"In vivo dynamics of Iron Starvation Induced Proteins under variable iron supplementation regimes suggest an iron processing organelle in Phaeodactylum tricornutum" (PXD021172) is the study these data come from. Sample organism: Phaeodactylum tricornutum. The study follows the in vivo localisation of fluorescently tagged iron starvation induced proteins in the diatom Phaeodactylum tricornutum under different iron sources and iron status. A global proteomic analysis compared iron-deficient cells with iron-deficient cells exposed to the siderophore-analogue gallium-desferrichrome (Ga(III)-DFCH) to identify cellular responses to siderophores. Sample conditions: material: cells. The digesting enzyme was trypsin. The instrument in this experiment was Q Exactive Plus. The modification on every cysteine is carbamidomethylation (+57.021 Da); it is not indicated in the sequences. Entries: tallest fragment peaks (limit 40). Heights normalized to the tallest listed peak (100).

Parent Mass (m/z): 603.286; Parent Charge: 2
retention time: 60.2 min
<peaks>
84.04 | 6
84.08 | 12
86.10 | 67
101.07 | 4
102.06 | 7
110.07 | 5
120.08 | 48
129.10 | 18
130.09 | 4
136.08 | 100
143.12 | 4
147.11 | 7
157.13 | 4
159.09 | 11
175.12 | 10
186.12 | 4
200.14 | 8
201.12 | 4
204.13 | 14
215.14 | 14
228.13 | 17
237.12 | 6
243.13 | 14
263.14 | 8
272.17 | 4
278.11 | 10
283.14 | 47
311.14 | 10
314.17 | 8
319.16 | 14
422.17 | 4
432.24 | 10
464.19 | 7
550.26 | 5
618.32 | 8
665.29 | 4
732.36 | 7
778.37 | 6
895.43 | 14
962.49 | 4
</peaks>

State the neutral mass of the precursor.
Computed: 1204.557 Da. Method: (m/z − 1.00728) × 2.

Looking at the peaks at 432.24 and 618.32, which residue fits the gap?
A residue mass of 186.08, that of tryptophan (W), matches the observed gap of 186.08.

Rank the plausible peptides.
1. YFYNWLDGK, probability 99%

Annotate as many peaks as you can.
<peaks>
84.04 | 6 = unknown
84.08 | 12 = K-NH3 immonium
86.10 | 67 = L/I immonium
101.07 | 4 = unknown
102.06 | 7 = unknown
110.07 | 5 = unknown
120.08 | 48 = F immonium
129.10 | 18 = y1-H2O
130.09 | 4 = y1-NH3
136.08 | 100 = Y immonium
143.12 | 4 = unknown
147.11 | 7 = y1
157.13 | 4 = unknown
159.09 | 11 = W immonium
175.12 | 10 = unknown
186.12 | 4 = y2-H2O
200.14 | 8 = unknown
201.12 | 4 = unknown
204.13 | 14 = y2
215.14 | 14 = unknown
228.13 | 17 = unknown
237.12 | 6 = unknown
243.13 | 14 = unknown
263.14 | 8 = unknown
272.17 | 4 = unknown
278.11 | 10 = YN internal
283.14 | 47 = a2
311.14 | 10 = b2
314.17 | 8 = unknown
319.16 | 14 = y3
422.17 | 4 = unknown
432.24 | 10 = y4
464.19 | 7 = YNW internal
550.26 | 5 = unknown
618.32 | 8 = y5
665.29 | 4 = unknown
732.36 | 7 = y6
778.37 | 6 = unknown
895.43 | 14 = y7
962.49 | 4 = unknown
</peaks>

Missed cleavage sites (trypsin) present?
No missed cleavages.

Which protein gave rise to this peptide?
Uncharacterized protein (PTTT1_LOCUS11382, A0A8J9S2M5), residues 19 to 27.

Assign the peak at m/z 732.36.
At m/z 732.36 the ion is y6, which denotes the last 6 residues (NWLDGK), charge 1+.